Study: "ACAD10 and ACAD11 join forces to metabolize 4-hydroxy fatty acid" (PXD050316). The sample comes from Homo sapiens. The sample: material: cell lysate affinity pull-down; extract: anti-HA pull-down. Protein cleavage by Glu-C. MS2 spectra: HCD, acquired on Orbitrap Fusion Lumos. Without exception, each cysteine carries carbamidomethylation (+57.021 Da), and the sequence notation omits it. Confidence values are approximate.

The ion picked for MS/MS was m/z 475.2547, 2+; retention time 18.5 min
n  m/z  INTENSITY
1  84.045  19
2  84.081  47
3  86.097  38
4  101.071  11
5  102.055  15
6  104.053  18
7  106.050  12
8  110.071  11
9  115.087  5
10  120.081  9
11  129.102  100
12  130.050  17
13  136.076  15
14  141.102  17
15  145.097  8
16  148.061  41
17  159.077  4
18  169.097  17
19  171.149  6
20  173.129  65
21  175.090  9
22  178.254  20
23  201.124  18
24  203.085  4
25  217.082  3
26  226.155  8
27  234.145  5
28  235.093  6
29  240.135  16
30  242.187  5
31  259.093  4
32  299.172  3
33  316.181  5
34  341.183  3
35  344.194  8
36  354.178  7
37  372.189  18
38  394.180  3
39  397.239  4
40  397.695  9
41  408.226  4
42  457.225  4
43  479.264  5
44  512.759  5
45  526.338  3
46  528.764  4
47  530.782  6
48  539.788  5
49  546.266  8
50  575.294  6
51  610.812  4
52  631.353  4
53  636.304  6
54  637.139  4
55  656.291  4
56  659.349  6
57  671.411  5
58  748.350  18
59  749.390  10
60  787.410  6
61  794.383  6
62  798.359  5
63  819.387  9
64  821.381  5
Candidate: TVIKQTME
Reliability: good
Other possibilities: none close
PTMs: none
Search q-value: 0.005
Source protein: Translation machinery-associated protein 16 (TMA16, Q96EY4)
Location: 111-118
Organism: Homo sapiens
Observed mass: 948.495 Da
Stretches of unproven order: T1-V2, K4-T6
Peak labels: 173.13 a2, 84.08 imm(K-NH3), 148.06 y1, 86.10 imm(L/I), 84.05 imm(E-H2O), 104.05 imm(M), 201.12 b2, 130.05 y1-H2O, 102.06 imm(E), 101.07 imm(Q), 749.39 y6, 636.30 y5, 671.41 b6